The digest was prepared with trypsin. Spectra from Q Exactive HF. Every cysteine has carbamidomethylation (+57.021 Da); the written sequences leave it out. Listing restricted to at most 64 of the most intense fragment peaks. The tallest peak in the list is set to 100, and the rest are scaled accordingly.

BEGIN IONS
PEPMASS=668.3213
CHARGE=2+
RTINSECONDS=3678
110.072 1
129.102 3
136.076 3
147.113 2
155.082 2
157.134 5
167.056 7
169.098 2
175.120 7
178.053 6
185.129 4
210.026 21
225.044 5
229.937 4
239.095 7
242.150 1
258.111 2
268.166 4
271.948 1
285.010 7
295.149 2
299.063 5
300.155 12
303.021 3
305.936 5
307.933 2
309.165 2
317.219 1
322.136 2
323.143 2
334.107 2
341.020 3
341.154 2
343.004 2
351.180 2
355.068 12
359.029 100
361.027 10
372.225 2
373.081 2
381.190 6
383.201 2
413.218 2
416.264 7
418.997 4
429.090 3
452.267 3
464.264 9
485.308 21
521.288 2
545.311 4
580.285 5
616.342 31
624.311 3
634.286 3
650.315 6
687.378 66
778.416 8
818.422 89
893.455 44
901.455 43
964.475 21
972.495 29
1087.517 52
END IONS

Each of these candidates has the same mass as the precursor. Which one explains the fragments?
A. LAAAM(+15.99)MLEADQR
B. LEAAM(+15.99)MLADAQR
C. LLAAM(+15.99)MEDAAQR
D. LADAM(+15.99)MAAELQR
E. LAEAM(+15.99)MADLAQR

D

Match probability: 99%
Fragment matches:
ion	m/z
a2	157.134
y1	175.120
b2	185.129
int. ADA	258.111
b3	300.155
int. DAM(+15.99)	334.107
y3	416.264
y4	545.311
y5	616.342
y6	687.378
y7	818.422
y8-CH4SO	901.455
y9-CH4SO	972.495
y10-CH4SO	1087.517